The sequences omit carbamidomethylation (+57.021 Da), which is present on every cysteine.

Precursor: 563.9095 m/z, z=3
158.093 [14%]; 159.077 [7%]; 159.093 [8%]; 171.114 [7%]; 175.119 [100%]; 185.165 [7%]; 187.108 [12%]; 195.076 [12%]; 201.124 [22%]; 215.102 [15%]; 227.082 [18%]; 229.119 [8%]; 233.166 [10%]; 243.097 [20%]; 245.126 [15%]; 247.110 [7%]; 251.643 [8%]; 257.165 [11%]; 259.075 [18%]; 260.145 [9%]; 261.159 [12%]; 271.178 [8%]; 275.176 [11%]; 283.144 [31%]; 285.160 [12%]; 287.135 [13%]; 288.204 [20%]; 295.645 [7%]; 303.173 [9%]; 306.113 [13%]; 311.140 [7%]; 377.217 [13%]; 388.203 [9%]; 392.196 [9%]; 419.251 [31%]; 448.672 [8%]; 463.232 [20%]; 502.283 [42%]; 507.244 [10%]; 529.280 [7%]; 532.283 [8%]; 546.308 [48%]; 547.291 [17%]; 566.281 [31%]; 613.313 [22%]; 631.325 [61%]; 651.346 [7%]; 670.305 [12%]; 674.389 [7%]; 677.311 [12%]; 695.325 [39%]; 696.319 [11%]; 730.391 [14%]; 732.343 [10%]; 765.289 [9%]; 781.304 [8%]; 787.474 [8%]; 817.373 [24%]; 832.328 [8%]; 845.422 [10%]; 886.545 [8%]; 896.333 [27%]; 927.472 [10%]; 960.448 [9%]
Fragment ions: 175.119 [y1 +R], 288.204 [y2 +I], 566.281 [y4 +M[Oxidation]M], 695.325 [y5 +E], 260.145 [b2 +MK], 388.203 [b3 +Q], 781.304 [b6 +MM[Oxidation]D], 896.333 [b7 +D], 448.672 [b7++], 158.093 [y1-NH3], 271.178 [y2-NH3], 502.283 [y4-CH4SO], 631.325 [y5-CH4SO], 677.311 [y5-H2O], 730.391 [y6-CH4SO], 845.422 [y7-CH4SO], 960.448 [y8-CH4SO]
Ranking:
* MKQMM[Oxidation]DDVEM[Oxidation]MIR - tentative
* MKQM[Oxidation]MDDVEM[Oxidation]MIR - tentative
* MKQMM[Oxidation]DDVEMM[Oxidation]IR - speculative
* MKQM[Oxidation]MDDVEMM[Oxidation]IR - speculative
Precursor neutral mass: 1688.707 Da

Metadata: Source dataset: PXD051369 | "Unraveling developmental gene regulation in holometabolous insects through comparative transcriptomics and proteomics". Sample species: Bombyx mori. Sample details: material: whole animal; time: pupa, day 3 post-pupation; stage: pupa. Enzyme used for proteolysis: trypsin. The peptide ions were fragmented by HCD; the mass spectrometer was Orbitrap Exploris 480.